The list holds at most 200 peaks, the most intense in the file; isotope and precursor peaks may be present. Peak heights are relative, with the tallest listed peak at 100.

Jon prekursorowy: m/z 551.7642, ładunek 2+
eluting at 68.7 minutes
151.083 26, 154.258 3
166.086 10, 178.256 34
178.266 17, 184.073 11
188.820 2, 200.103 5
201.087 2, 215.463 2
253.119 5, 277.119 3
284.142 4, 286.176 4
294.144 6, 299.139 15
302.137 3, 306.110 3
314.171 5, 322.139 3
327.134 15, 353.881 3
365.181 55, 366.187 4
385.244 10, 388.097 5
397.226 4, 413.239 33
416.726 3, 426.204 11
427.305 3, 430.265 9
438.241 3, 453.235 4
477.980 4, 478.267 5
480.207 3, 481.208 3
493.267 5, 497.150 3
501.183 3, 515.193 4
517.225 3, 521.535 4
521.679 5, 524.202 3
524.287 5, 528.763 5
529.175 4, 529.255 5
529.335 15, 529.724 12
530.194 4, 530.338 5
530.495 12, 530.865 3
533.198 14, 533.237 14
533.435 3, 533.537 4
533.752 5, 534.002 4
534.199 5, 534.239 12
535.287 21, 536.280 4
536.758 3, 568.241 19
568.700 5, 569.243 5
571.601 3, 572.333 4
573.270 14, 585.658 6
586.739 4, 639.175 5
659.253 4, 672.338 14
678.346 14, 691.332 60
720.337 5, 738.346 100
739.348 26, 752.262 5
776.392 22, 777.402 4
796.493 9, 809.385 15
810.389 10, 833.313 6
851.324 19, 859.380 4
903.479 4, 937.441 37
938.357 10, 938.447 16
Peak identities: 166.086 y1; 294.144 y2; 365.181 y3; 478.267 y4; 535.287 y5; 776.392 y8; 327.134 b2; 481.208 b4; 568.241 b5; 738.346 b7; 809.385 b8; 937.441 b9; 277.119 y2-NH3; 720.337 b7-H2O; 299.139 a2; 366.187 y3 iso1; 569.243 b5 iso1; 739.348 b7 iso1; 777.402 y8 iso1; 810.389 b8 iso1; 938.447 b9 iso1
Putative peptide: YYPGSGIAQF (confidence 0.99)
Modifications: none
Error: +0.7 ppm
Protein match: Vitamin K-dependent protein S (PROS1, P07225)
Location: 484-493
Neutral mass: 1101.514 Da
Stretches of unproven order: P3-G4

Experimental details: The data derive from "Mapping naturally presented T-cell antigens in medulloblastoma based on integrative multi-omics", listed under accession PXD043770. Biological source: Homo sapiens. Conditions of this sample: material: brain tumor tissue; clinical group: medulloblastoma; extract: HLA class I immunoprecipitation (W6/32). The experiment did not involve protease digestion of the sample. Note that the data were acquired on Orbitrap Fusion Lumos with CID fragmentation.